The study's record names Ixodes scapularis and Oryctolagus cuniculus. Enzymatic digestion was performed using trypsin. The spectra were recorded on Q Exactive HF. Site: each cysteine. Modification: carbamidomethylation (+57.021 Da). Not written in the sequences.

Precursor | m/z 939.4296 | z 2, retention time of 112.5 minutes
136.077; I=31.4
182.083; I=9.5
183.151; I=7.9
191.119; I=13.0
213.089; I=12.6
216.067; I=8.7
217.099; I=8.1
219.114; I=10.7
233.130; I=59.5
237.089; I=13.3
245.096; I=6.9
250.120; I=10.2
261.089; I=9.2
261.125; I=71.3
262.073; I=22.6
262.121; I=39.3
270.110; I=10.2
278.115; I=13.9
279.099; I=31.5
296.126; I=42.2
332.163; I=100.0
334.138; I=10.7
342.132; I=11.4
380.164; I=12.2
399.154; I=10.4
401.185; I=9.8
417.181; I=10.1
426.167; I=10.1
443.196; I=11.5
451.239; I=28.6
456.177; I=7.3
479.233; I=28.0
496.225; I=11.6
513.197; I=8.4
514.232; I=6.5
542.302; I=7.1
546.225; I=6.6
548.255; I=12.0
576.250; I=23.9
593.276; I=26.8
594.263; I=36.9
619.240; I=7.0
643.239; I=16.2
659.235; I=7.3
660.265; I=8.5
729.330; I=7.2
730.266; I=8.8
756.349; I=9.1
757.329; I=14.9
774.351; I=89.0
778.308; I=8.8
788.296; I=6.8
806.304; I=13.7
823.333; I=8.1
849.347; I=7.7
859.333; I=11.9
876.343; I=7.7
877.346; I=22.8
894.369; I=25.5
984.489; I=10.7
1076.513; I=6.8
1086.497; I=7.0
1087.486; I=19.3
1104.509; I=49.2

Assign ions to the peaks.
- y1 +Y, 182.083
- y2 +N, 296.126
- y3 +F, 443.196
- y4 +A, 514.232
- y6 +PY, 774.351
- y8 +PI, 984.489
- b4, 417.181
- b5 +E, 546.225
- b6 +N, 660.265
- b7 +Y, 823.333
- b8 +A, 894.369
- b10 +PI, 1104.509
- y2-H2O, 278.115
- y2-NH3, 279.099
- y3-NH3, 426.167
- y4-H2O, 496.225
- y6-NH3, 757.329
- b6-NH3, 643.239
- b7-NH3, 806.304
- b8-NH3, 877.346
- b10-H2O, 1086.497
- b10-NH3, 1087.486
- a10, 1076.513
- int. GPD, 270.110
- int. YAP, 332.163
- int. PDE, 342.132
- int. GPDE, 399.154
- int. PDEN, 456.177
- int. PYAF, 479.233
- int. PIPYA, 542.302
- int. PYAFN, 593.276
- int. PDENY, 619.240
- imm Y, 136.077

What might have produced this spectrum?
FGPDENYAPIPYAFNY
Estimated confidence: 99%

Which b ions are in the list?
b4, b5, b6, b7, b8 and b10.

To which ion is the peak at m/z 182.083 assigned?
The m/z 182.083 peak is y1, meaning the last residue (Y), charge 1+.

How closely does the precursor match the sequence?
That is an error of +7.4 ppm, since the calculated m/z is 939.4227.